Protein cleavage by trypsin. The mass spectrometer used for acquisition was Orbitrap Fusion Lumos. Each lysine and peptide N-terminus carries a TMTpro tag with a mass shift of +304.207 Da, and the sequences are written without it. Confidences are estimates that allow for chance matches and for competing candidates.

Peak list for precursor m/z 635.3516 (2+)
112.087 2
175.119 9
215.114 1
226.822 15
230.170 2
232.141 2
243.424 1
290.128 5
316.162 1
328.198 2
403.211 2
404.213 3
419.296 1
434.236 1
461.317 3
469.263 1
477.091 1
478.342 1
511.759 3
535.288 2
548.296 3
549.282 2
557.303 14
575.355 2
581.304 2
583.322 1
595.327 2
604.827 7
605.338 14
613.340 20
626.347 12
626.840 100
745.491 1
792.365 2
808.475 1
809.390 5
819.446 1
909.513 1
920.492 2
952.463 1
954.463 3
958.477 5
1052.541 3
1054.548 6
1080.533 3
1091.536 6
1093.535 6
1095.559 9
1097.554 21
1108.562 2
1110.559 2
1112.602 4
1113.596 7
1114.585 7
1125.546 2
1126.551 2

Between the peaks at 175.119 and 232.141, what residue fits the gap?
Peak-to-peak difference 57.022; matches glycine (G), residue mass 57.021.

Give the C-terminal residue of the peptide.
R (arginine).

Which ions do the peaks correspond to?
175.12,y1+
232.14,y2+
434.24,y4+
581.30,y5+
809.39,y7+
461.32,b1+
575.36,b2+
469.26,b5++
548.30,b7++
215.11,y2-NH3+
316.16,y3-NH3+
792.37,y7-NH3+
819.45,b4-NH3+
920.49,b5-NH3+
626.35,p-H2O++
626.84,p-NH3++
112.09,Imm-R-NH3

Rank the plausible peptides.
RNNFTTGR
P(correct): 0.99
Alternatives: nothing close

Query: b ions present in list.
b1, b2, b5 and b7.

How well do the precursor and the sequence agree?
Expected m/z 635.3528; deviation -1.9 ppm.